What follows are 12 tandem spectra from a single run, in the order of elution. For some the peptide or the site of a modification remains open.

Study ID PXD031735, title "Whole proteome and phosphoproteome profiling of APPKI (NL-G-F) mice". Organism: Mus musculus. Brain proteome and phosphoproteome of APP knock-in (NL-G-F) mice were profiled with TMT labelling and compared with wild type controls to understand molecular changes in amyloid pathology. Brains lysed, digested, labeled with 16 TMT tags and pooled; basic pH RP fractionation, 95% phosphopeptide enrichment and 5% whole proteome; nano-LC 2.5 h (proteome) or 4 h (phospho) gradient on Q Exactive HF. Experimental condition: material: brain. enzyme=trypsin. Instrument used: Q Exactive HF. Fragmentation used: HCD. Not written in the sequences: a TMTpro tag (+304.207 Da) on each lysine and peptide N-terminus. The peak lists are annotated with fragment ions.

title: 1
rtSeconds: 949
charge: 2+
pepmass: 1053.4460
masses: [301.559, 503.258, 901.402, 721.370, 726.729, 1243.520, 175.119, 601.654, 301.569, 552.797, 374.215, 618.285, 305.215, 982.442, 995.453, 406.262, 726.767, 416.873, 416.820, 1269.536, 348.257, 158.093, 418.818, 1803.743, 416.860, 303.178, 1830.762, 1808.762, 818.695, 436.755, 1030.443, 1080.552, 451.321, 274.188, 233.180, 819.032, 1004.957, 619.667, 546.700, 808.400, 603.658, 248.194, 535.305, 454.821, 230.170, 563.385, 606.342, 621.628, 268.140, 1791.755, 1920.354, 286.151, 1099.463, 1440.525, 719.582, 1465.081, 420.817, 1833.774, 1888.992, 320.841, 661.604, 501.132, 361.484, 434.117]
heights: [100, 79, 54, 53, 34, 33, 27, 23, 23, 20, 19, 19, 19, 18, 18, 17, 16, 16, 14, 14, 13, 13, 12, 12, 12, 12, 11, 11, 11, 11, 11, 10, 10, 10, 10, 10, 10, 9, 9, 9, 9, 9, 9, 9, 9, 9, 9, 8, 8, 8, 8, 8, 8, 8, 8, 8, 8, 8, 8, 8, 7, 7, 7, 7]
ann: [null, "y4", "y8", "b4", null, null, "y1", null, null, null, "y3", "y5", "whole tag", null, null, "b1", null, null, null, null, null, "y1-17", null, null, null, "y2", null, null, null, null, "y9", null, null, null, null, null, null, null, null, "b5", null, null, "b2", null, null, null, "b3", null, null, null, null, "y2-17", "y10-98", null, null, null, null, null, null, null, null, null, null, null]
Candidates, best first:
#1 TEADSTS[Phospho]EGPEDEAQR 0.80
#2 TEADST[Phospho]SEGPEDEAQR 0.15
Localization is not certain.
Organism: Mus musculus

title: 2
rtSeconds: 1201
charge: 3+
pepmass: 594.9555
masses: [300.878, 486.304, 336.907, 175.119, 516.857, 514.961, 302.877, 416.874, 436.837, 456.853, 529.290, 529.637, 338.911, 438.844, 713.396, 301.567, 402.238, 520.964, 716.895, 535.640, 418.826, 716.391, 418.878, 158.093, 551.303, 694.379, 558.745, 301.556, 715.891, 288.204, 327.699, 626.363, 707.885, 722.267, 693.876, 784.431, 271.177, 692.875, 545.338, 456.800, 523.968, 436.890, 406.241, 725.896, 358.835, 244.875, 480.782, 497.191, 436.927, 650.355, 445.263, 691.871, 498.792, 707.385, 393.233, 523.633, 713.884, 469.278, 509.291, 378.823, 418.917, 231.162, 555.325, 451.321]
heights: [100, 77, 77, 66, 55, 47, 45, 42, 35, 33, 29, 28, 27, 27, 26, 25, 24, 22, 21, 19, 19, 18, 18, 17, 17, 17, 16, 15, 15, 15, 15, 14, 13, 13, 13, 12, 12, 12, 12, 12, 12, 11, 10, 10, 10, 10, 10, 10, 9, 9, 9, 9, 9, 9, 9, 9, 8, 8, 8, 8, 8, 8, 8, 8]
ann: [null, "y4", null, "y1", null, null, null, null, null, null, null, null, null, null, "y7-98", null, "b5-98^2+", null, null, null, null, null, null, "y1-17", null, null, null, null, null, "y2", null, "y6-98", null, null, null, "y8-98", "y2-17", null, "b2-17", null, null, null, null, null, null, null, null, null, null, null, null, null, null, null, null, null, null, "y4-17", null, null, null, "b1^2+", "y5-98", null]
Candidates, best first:
#1 RTATS[Phospho]ASAS[Phospho]PTLR 0.75
#2 RTAT[Phospho]SASAS[Phospho]PTLR 0.20
Localization is not certain.
Organism: Mus musculus

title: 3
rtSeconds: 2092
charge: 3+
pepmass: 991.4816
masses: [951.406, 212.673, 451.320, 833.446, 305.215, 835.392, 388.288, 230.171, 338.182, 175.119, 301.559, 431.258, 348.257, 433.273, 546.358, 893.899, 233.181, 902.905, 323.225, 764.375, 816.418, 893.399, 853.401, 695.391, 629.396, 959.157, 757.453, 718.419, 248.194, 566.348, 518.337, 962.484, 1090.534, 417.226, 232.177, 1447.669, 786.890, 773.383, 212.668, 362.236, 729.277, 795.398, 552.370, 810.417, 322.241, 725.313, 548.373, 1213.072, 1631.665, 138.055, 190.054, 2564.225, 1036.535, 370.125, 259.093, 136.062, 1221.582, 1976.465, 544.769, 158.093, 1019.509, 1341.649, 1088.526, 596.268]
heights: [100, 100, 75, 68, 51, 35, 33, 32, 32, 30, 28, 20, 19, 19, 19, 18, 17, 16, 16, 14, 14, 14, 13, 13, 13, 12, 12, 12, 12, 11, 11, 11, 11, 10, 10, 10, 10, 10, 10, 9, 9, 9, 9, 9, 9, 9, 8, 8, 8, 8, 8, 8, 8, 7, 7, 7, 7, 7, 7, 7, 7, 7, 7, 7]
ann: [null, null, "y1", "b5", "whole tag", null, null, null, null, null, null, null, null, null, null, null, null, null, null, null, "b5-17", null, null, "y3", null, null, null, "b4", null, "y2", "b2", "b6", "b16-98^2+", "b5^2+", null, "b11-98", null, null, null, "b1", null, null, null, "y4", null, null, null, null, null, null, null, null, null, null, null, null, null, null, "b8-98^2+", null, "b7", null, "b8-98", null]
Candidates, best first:
#1 GRAEDEGS[Phospho]TEEGGKADEDK 0.95
Bond coverage: 10 of 18
Organism: Mus musculus
Residues whose order the peaks leave open: A3-E4, S8-A15

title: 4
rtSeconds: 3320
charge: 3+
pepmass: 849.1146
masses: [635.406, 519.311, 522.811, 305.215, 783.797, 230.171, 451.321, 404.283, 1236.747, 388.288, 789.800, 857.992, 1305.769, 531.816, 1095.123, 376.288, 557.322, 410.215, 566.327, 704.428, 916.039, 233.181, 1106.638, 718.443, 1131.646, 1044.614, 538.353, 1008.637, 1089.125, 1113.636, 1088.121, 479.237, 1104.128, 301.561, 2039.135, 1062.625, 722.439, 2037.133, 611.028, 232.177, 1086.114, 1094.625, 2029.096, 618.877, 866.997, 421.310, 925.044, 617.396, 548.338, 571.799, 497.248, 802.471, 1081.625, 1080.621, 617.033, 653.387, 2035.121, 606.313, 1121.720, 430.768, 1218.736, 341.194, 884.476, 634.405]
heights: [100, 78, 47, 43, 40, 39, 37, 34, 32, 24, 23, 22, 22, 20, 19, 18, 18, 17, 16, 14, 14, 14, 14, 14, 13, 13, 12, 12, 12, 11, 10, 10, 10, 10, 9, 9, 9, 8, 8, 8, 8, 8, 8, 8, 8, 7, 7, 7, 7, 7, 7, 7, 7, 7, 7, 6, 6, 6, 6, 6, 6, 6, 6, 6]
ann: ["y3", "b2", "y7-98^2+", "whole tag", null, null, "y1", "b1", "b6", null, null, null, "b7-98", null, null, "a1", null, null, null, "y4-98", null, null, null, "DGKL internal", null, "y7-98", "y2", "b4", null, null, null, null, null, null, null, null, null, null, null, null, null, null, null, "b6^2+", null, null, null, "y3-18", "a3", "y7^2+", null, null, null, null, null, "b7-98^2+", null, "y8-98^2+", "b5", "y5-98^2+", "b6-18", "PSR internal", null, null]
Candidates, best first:
#1 VDGKLDS[Phospho]PSRS[Phospho]PSK 0.70
#2 VDGKLDS[Phospho]PS[Phospho]RSPSK 0.30
Localization is not certain.
Organism: Mus musculus

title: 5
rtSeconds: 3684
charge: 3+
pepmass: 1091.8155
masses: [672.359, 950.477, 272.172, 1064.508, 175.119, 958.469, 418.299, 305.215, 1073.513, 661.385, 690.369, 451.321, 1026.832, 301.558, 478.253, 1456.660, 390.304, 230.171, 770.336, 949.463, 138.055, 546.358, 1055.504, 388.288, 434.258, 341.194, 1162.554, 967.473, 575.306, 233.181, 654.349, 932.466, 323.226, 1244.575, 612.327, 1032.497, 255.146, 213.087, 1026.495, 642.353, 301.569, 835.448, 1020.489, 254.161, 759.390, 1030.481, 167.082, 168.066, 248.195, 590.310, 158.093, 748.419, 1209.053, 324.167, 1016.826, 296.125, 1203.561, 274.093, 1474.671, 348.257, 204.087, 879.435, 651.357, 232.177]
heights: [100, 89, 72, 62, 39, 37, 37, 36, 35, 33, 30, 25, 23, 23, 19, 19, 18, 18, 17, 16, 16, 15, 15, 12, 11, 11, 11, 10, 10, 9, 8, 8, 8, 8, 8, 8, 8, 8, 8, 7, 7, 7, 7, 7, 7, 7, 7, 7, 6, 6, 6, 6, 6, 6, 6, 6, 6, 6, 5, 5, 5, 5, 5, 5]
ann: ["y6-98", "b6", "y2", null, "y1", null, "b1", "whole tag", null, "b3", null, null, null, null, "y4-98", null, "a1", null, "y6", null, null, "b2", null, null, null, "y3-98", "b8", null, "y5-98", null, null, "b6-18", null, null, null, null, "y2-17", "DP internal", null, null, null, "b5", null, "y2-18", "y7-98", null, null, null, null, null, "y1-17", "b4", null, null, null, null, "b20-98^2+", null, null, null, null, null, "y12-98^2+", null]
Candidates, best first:
#1 LQDSSDPDT[Phospho]GSEEEVSSRLSPPHS[Phospho]PR 0.35
#2 LQDSSDPDTGS[Phospho]EEEVSSRLSPPHS[Phospho]PR 0.35
#3 LQDSSDPDTGSEEEVSSRLS[Phospho]PPHS[Phospho]PR 0.10
#4 LQDSSDPDTGSEEEVSS[Phospho]RLSPPHS[Phospho]PR 0.05
Localization is not certain.
Organism: Mus musculus

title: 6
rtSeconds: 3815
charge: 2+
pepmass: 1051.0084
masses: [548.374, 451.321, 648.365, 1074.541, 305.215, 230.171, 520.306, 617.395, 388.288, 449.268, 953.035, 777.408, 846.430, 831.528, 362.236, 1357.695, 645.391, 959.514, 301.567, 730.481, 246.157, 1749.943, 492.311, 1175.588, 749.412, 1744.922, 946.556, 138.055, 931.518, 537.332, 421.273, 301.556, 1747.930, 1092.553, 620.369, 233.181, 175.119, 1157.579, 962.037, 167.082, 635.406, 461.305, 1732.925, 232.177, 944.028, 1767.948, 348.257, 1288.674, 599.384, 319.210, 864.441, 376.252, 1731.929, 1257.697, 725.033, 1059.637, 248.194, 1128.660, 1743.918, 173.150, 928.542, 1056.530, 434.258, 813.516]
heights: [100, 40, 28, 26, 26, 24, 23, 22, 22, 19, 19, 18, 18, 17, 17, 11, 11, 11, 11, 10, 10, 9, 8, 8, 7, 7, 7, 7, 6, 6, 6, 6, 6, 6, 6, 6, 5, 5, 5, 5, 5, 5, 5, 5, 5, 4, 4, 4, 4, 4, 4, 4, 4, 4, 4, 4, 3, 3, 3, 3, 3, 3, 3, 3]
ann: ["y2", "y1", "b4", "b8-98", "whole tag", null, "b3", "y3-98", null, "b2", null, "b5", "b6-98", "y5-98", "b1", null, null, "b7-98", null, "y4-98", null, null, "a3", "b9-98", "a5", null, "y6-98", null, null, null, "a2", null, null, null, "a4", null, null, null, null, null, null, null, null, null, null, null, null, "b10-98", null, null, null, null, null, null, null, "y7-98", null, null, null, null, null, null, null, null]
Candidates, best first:
#1 GSAQES[Phospho]LDTIS[Phospho]PK 0.99
Bond coverage: 7 of 12
Organism: Mus musculus
Residues whose order the peaks leave open: S6-S11

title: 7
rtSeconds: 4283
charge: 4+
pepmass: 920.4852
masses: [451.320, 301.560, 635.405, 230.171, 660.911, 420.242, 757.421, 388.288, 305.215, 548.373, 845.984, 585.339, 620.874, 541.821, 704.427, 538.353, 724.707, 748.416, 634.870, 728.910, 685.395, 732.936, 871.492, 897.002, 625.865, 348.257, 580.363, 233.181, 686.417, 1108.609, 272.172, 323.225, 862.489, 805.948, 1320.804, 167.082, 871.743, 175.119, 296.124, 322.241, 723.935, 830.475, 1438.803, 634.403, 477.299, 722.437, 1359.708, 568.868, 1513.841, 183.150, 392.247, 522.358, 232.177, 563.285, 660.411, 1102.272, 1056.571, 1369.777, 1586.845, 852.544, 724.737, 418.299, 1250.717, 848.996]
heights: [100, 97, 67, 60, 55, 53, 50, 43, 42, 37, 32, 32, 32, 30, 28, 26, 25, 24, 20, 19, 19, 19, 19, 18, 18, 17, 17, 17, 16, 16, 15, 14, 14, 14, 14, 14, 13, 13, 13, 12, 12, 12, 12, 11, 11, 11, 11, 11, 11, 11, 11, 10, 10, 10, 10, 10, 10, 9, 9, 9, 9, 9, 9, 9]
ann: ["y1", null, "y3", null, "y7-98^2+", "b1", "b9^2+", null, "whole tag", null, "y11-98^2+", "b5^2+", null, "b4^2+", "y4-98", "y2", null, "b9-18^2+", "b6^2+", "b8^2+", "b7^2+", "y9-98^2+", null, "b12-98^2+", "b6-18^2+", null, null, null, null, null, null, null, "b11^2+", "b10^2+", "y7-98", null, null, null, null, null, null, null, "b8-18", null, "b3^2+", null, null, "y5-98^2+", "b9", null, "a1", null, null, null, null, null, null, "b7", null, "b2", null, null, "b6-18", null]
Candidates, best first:
#1 DKTESVTSGPLS[Phospho]PEGSPSKS[Phospho]PSK 0.80
#2 DKTESVTSGPLS[Phospho]PEGSPS[Phospho]KSPSK 0.15
Localization is not certain.
Organism: Mus musculus

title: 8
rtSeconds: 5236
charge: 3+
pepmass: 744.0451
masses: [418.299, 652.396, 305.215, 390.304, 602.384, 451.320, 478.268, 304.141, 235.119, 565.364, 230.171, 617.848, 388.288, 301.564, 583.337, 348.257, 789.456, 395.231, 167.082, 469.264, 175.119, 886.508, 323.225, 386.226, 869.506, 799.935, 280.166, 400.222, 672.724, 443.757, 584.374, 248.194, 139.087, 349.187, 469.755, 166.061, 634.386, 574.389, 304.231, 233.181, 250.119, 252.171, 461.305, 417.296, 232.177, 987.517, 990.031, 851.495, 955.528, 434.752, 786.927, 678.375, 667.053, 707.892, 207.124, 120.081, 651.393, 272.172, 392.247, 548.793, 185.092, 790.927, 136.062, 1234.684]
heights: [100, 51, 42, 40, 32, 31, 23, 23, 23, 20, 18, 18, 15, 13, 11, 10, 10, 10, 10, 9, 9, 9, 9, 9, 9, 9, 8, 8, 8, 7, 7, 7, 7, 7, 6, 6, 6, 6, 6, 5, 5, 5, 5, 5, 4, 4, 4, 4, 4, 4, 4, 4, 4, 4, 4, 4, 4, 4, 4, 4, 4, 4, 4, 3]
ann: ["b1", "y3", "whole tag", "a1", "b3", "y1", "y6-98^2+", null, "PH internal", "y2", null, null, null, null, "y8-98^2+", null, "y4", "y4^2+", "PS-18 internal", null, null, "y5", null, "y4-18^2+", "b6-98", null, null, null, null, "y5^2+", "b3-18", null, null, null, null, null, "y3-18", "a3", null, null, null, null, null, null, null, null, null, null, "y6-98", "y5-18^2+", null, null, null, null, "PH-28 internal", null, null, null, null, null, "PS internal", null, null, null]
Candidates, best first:
#1 LPSPTS[Phospho]PLS[Phospho]PHSNK 0.80
#2 LPSPT[Phospho]SPLS[Phospho]PHSNK 0.15
Localization is not certain.
Organism: Mus musculus

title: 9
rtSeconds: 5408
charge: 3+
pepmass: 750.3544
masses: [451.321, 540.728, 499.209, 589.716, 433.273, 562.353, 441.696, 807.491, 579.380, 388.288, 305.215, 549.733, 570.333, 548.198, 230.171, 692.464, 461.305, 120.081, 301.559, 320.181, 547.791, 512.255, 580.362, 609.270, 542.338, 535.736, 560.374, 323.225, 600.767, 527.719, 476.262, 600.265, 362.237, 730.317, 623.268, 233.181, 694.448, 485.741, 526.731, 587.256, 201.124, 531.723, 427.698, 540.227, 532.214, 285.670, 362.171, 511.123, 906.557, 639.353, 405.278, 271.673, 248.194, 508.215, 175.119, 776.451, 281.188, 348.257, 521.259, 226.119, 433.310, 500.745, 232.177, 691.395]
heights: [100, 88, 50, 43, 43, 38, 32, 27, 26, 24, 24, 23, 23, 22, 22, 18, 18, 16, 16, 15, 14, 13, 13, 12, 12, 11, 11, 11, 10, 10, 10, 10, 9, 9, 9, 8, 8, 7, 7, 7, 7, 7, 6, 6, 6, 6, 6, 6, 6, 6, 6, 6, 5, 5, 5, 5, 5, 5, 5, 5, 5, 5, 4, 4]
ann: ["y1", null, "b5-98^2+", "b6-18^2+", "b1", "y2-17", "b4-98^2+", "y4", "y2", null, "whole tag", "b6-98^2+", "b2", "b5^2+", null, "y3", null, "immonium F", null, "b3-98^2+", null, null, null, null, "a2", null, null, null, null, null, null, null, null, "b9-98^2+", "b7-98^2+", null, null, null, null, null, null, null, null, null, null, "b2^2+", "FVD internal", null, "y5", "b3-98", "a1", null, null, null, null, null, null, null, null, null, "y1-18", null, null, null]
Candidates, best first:
#1 QHS[Phospho]Y[Phospho]DTFVDLQK 0.95
Bond coverage: 8 of 11
Organism: Mus musculus
Residues whose order the peaks leave open: S3-D5, T6-F7

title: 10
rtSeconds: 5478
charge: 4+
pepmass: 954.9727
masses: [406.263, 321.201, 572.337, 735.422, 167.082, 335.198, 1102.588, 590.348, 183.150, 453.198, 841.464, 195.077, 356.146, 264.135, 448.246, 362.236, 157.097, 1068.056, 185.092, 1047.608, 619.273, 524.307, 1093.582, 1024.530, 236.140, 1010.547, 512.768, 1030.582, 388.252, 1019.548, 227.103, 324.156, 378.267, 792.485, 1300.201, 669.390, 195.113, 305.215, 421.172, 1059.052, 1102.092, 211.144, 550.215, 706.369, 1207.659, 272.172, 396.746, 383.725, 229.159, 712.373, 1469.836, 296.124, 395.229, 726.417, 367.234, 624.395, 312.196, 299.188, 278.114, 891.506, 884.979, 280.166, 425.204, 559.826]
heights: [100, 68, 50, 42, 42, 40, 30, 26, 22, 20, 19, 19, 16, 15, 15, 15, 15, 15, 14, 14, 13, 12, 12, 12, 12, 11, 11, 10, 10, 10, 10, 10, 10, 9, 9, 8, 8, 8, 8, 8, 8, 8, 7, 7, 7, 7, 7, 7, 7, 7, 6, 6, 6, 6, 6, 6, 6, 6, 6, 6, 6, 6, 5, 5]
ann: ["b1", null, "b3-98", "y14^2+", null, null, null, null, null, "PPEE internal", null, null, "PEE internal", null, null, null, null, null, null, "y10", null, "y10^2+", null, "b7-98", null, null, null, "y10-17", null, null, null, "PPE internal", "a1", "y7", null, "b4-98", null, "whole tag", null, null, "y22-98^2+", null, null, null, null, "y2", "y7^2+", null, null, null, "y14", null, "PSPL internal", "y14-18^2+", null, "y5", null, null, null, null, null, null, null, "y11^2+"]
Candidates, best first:
#1 TPS[Phospho]PPEEPSPLPSPTAS[Phospho]PNHTLAPASPAPVRPR 0.35
#2 TPS[Phospho]PPEEPSPLPS[Phospho]PTASPNHTLAPASPAPVRPR 0.35
#3 TPS[Phospho]PPEEPS[Phospho]PLPSPTASPNHTLAPASPAPVRPR 0.10
#4 TPS[Phospho]PPEEPSPLPSPT[Phospho]ASPNHTLAPASPAPVRPR 0.05
Localization is not certain.

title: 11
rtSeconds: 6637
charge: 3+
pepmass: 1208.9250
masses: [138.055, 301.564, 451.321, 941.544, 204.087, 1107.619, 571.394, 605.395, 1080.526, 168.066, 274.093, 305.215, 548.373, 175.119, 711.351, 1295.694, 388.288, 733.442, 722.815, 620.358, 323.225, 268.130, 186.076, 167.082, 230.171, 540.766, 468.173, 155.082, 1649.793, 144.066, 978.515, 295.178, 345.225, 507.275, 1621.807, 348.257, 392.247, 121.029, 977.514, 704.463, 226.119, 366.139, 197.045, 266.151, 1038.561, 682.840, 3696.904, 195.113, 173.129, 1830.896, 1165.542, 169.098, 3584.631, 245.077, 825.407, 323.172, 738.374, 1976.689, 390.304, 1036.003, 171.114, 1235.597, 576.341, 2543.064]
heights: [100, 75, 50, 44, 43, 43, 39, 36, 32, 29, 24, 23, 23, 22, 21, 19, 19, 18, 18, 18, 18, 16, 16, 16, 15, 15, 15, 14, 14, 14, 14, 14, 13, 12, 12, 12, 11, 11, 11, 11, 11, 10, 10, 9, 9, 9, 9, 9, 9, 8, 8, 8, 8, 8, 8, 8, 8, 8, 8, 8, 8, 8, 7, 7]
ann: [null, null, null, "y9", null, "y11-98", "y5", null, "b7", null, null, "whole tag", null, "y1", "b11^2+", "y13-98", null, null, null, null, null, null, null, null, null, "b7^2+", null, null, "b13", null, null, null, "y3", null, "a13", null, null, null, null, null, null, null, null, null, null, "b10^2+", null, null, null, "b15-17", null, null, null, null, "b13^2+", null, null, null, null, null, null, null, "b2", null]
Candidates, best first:
#1 RDTSSNDINGGVEPTPSTVSTPS[Phospho]PSADLLGLR 0.85
Bond coverage: 9 of 31
Organism: Mus musculus
Residues whose order the peaks leave open: R1-D2, T3-D7, I8-G10, V12-E13, P14-S23, P24-D27, G30-L31

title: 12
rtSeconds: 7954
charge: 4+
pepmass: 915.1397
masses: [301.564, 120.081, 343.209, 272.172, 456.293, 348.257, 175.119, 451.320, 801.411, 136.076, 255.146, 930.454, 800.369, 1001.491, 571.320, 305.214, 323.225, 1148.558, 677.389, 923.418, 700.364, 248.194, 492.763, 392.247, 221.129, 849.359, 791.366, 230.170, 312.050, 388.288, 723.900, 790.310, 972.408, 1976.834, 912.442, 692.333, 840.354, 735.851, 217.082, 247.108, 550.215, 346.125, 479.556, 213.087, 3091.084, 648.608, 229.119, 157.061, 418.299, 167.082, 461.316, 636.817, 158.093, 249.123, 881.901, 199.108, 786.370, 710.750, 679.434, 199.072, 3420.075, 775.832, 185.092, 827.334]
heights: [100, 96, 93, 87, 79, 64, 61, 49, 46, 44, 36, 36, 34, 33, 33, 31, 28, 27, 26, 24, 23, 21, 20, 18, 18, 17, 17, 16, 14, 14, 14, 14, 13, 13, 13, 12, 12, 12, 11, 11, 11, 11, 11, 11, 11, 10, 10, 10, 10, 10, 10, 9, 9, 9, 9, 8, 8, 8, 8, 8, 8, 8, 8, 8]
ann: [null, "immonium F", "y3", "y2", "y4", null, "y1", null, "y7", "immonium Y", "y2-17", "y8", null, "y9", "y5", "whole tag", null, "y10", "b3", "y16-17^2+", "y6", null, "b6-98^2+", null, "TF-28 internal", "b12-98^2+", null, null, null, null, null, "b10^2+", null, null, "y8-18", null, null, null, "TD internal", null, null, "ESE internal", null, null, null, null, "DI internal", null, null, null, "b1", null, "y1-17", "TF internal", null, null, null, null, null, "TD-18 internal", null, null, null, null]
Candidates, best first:
#1 RTDS[Phospho]THSS[Phospho]NESEYTFSSEFAETEDIAPR 0.20
#2 RTDS[Phospho]THS[Phospho]SNESEYTFSSEFAETEDIAPR 0.20
#3 RTDST[Phospho]HSS[Phospho]NESEYTFSSEFAETEDIAPR 0.20
#4 RTDST[Phospho]HS[Phospho]SNESEYTFSSEFAETEDIAPR 0.15
Localization is not certain.